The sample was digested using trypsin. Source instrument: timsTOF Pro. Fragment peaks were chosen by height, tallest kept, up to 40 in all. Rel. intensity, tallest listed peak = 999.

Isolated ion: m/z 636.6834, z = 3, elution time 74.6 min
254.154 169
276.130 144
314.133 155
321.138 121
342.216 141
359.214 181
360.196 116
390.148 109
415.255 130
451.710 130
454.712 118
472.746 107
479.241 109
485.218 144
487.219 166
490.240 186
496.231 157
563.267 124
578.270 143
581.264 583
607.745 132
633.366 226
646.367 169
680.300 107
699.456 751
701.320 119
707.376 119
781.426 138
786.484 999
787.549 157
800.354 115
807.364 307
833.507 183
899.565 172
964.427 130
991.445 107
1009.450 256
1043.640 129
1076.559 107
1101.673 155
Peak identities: y7 786.484 | y6 699.456 | b5 581.264 | b7 807.364 | b9 1009.450 | y8 899.565 | b9-H2O++ 496.231 | y10 1101.673 | internal TLSI 415.255 | b5-H2O 563.267 | b8++ 454.712 | y3 360.196 | b9-H2O 991.445
Leading candidate: NHSELPETTLSIIINAR (prob. 90%)
Modified residues: none
Molecular formula: C82H138N24O28
Calculated monoisotopic mass: 1907.0112 Da
Mass error: +9.0 ppm
Matched intensity: 51%
Cleavages seen: 7 of 16